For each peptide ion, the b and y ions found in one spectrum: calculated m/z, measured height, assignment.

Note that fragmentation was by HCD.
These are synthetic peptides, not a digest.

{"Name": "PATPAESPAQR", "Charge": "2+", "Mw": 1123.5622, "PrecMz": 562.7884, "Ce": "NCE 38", "ms2": [[169.097, 736, "b2+"], [175.119, 130, "y1+"], [270.145, 274, "b3+"], [428.220, 196, "y8++"], [471.267, 157, "y4+"], [558.299, 294, "y5+"], [687.342, 264, "y6+"], [758.379, 257, "y7+"], [855.432, 999, "y8+"], [956.480, 135, "y9+"], [1027.517, 132, "y10+"]]}

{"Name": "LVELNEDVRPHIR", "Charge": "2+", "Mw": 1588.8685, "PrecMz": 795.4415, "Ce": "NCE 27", "ms2": [[175.119, 591, "y1+"], [213.160, 109, "b2+"], [342.202, 202, "b3+"], [389.246, 999, "y6++"], [446.759, 136, "y7++"], [522.315, 541, "y4+"], [624.844, 645, "y10++"], [689.365, 119, "y11++"], [698.372, 55, "b6+"], [777.484, 958, "y6+"], [813.399, 539, "b7+"], [892.511, 67, "y7+"], [1068.568, 360, "b9+"], [1135.597, 82, "y9+"], [1415.764, 329, "b12+"]]}

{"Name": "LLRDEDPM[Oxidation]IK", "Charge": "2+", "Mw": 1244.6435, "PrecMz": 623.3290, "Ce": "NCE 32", "ms2": [[147.113, 120, "y1+"], [227.175, 12, "b2+"], [260.197, 84, "y2+"], [371.690, 18, "b6++"], [383.277, 16, "b3+"], [407.232, 20, "y3+"], [420.217, 83, "b7++"], [493.734, 44, "b8++"], [498.303, 30, "b4+"], [504.285, 437, "y4+"], [510.245, 8, "y8++"], [627.346, 32, "b5+"], [742.373, 999, "b6+"], [748.355, 8, "y6+"], [839.426, 19, "b7+"], [986.461, 96, "b8+"], [1099.545, 21, "b9+"]]}

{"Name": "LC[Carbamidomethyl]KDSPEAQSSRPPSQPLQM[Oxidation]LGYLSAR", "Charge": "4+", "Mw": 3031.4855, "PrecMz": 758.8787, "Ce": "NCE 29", "ms2": [[175.119, 61, "y1+"], [246.156, 29, "y2+"], [274.122, 125, "b2+"], [333.188, 151, "y3+"], [402.217, 18, "b3+"], [415.689, 37, "b7++"], [446.272, 170, "y4+"], [451.208, 72, "b8++"], [463.742, 35, "y8++"], [486.233, 58, "b13+++"], [515.237, 83, "b9++"], [517.244, 64, "b4+"], [527.771, 58, "y9++"], [547.595, 22, "b15+++"], [558.753, 30, "b10++"], [590.281, 74, "b16+++"], [604.276, 78, "b5+"], [609.336, 165, "y5+"], [622.632, 52, "b17+++"], [632.840, 264, "y11++"], [660.327, 31, "b18+++"], [666.357, 843, "y6+"], [680.320, 159, "b12++"], [701.329, 24, "b6+"], [703.013, 40, "b19+++"], [728.846, 15, "b13++"], [752.025, 137, "b20+++"], [779.441, 347, "y7+"], [820.888, 85, "b15++"], [830.371, 72, "b7+"], [837.438, 45, "y15++"], [884.918, 999, "b16++"], [901.408, 72, "b8+"], [926.476, 253, "y8+"], [933.444, 40, "b17++"], [959.004, 31, "y17++"], [989.986, 195, "b18++"], [1002.520, 81, "y18++"], [1054.016, 115, "b19++"], [1054.535, 339, "y9+"], [1066.549, 34, "y19++"], [1102.068, 26, "y20++"], [1127.533, 43, "b20++"], [1166.589, 21, "y21++"], [1167.619, 31, "y10+"], [1264.672, 42, "y11+"]]}

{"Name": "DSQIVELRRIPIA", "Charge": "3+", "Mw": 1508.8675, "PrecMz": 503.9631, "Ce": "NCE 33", "ms2": [[203.066, 130, "b2+"], [203.139, 19, "y2+"], [300.192, 40, "y3+"], [331.125, 46, "b3+"], [363.243, 6, "y6++"], [413.276, 7, "y4+"], [419.785, 230, "y7++"], [444.209, 9, "b4+"], [484.306, 130, "y8++"], [533.840, 638, "y9++"], [549.307, 4, "b9++"], [569.377, 12, "y5+"], [590.382, 999, "y10++"], [605.849, 3, "b10++"], [654.411, 533, "y11++"], [697.928, 57, "y12++"], [838.562, 2, "y7+"]]}

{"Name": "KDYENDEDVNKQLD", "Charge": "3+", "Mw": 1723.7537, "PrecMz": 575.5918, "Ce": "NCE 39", "ms2": [[134.045, 999, "y1+"], [244.129, 504, "b2+"], [247.129, 265, "y2+"], [375.187, 123, "y3+"], [407.193, 504, "b3+"], [503.282, 292, "y4+"], [536.235, 392, "b4+"], [617.325, 298, "y5+"], [650.278, 182, "b5+"], [716.394, 40, "y6+"], [739.823, 45, "b12++"], [765.305, 722, "b6+"], [831.421, 48, "y7+"], [894.348, 131, "b7+"], [1009.375, 521, "b8+"], [1108.443, 93, "b9+"], [1222.486, 67, "b10+"]]}

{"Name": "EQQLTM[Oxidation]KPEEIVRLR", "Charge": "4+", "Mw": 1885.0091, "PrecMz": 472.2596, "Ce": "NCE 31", "ms2": [[175.119, 78, "y1+"], [258.108, 38, "b2+"], [288.203, 19, "y2+"], [328.732, 80, "y5++"], [337.870, 34, "y8+++"], [380.568, 59, "y9+++"], [386.167, 9, "b3+"], [393.253, 75, "y6++"], [429.580, 174, "y10+++"], [457.775, 47, "y7++"], [463.262, 608, "y11+++"], [500.957, 246, "y12+++"], [506.301, 999, "y8++"], [543.643, 51, "y13+++"], [570.348, 378, "y9++"], [643.866, 108, "y10++"], [694.390, 122, "y11++"], [750.932, 18, "y12++"], [1011.595, 15, "y8+"]]}

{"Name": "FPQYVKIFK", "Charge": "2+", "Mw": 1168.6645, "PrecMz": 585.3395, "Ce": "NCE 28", "ms2": [[147.113, 71, "y1+"], [245.128, 76, "b2+"], [294.181, 82, "y2+"], [373.187, 39, "b3+"], [399.250, 2, "y6++"], [407.265, 33, "y3+"], [438.753, 12, "b7++"], [463.279, 62, "y7++"], [511.805, 999, "y8++"], [535.360, 46, "y4+"], [536.250, 25, "b4+"], [634.429, 68, "y5+"], [635.319, 29, "b5+"], [763.414, 23, "b6+"], [797.492, 188, "y6+"], [876.498, 60, "b7+"], [925.551, 191, "y7+"], [1022.603, 58, "y8+"], [1023.566, 57, "b8+"]]}

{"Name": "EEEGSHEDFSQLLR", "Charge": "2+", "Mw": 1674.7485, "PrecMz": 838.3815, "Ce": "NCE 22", "ms2": [[175.119, 147, "y1+"], [532.189, 94, "b5+"], [572.791, 242, "y9++"], [644.818, 699, "y11++"], [669.247, 368, "b6+"], [709.339, 999, "y12++"], [763.446, 411, "y6+"], [773.860, 413, "y13++"], [798.290, 288, "b7+"], [878.473, 449, "y7+"], [913.317, 325, "b8+"], [1007.516, 480, "y8+"], [1144.575, 157, "y9+"]]}

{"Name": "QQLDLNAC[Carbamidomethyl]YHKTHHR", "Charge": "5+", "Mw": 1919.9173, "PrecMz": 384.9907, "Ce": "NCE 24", "ms2": [[156.593, 56, "y2++"], [175.119, 459, "y1+"], [225.122, 97, "y3++"], [257.124, 345, "b2+"], [272.484, 27, "y6+++"], [275.646, 88, "y4++"], [312.178, 250, "y2+"], [326.839, 80, "y7+++"], [339.693, 152, "y5++"], [370.208, 421, "b3+"], [380.182, 353, "y8+++"], [403.861, 999, "y9+++"], [408.223, 492, "y6++"], [441.876, 449, "y10+++"], [449.237, 264, "y3+"], [485.235, 659, "b4+"], [489.754, 948, "y7++"], [550.284, 342, "y4+"], [569.770, 807, "y8++"], [598.320, 214, "b5+"], [605.288, 492, "y9++"], [662.310, 204, "y10++"], [678.379, 286, "y5+"], [718.852, 30, "y11++"], [815.438, 63, "y6+"]]}

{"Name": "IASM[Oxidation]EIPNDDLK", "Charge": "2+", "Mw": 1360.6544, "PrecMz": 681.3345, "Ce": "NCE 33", "ms2": [[147.113, 67, "y1+"], [185.128, 145, "b2+"], [260.197, 110, "y2+"], [272.160, 46, "b3+"], [351.177, 10, "y6++"], [375.224, 51, "y3+"], [407.719, 2, "y7++"], [419.196, 18, "b4+"], [472.240, 4, "y8++"], [490.251, 35, "y4+"], [545.758, 23, "y9++"], [548.238, 101, "b5+"], [589.274, 18, "y10++"], [604.294, 34, "y5+"], [624.792, 1, "y11++"], [661.323, 22, "b6+"], [701.346, 999, "y6+"], [814.430, 132, "y7+"], [943.473, 123, "y8+"], [1090.509, 22, "y9+"], [1102.472, 3, "b10+"], [1177.541, 49, "y10+"], [1248.578, 23, "y11+"]]}